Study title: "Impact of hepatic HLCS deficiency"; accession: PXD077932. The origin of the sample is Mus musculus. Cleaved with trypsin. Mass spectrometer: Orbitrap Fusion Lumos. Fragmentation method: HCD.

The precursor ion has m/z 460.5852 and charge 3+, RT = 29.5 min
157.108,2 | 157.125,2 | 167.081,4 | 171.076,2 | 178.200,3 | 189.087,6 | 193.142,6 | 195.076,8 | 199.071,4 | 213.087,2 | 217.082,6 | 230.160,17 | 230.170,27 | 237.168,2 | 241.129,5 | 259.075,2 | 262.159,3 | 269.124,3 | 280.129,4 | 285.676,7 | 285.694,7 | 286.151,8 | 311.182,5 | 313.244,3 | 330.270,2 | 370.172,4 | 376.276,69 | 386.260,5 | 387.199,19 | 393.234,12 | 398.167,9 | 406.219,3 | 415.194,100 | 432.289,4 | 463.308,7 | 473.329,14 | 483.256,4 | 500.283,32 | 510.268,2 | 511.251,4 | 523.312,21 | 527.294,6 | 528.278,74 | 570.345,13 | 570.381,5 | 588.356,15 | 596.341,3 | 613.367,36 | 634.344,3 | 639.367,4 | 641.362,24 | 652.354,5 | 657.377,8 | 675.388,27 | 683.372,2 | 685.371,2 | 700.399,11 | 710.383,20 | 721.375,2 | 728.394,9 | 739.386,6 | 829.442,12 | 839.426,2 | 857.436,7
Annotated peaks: {"internal SE-CO": 189.087, "internal SE-H2O": 199.071, "internal SE": 217.082, "y2-CH4SO++": 230.160, "intact tag": 230.170, "y2++": 262.159, "b2-NH3": 269.124, "b2": 286.151, "y1": 376.276, "a3": 387.199, "b3-NH3": 398.167, "b3": 415.194, "a4": 500.283, "b4-H2O": 510.268, "b4-NH3": 511.251, "y2": 523.312, "b4": 528.278, "y3-CH4SO": 588.356, "a5": 613.367, "y3-H2O": 634.344, "b5": 641.362, "y3": 652.354, "y4-CH4SO": 675.388, "a6": 700.399, "b6-H2O": 710.383, "y4-H2O": 721.375, "b6": 728.394, "y4": 739.386, "a7": 829.442, "b7-H2O": 839.426, "b7": 857.436}
Leading candidate: REEILSEM[+15.9949]K[+229.1629] (99%)
Precursor error: +0.6 ppm; Bonds covered: 7 of 8; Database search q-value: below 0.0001; From protein: APOBEC1 complementation factor (A1cf, Q5YD48); Residues: 149-157; Species: Mus musculus